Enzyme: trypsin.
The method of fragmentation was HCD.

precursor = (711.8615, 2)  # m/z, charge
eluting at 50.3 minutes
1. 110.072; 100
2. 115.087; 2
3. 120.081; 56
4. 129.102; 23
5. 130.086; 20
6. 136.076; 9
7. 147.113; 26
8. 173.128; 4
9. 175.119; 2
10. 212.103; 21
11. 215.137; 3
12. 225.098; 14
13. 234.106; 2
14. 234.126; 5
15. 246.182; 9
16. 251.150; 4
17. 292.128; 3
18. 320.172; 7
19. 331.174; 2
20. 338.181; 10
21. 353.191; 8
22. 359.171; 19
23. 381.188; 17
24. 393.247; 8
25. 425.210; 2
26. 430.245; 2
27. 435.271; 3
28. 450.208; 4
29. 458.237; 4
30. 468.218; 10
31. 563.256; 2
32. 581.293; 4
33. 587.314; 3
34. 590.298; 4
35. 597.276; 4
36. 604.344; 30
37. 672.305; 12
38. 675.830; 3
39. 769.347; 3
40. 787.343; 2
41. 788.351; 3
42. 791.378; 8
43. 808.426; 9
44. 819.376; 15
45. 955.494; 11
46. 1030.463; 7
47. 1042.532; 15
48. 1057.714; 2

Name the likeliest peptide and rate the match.
#1 [Carbamyl]-SIHSFGFPNFVK, probability 0.99

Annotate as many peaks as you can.
147.113,y1
246.182,y2
393.247,y3
604.344,y5
808.426,y7
955.494,y8
1042.532,y9
590.298,y10^2
381.188,b3
468.218,b4
672.305,b6
819.376,b7
1030.463,b9
129.102,y1-18
130.086,y1-17
587.314,y5-17
581.293,y10-18^2
450.208,b4-18
597.276,b5-18
353.191,a3
791.378,a7
212.103,internal-PN
225.098,internal-HS
251.150,internal-IH
292.128,internal-SFG
320.172,internal-IHS-18
338.181,internal-IHS
359.171,internal-FPN
458.237,internal-PNFV
110.072,imm. H
120.081,imm. F

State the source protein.
Macrophage metalloelastase (MMP12, P39900), residues 367 to 378.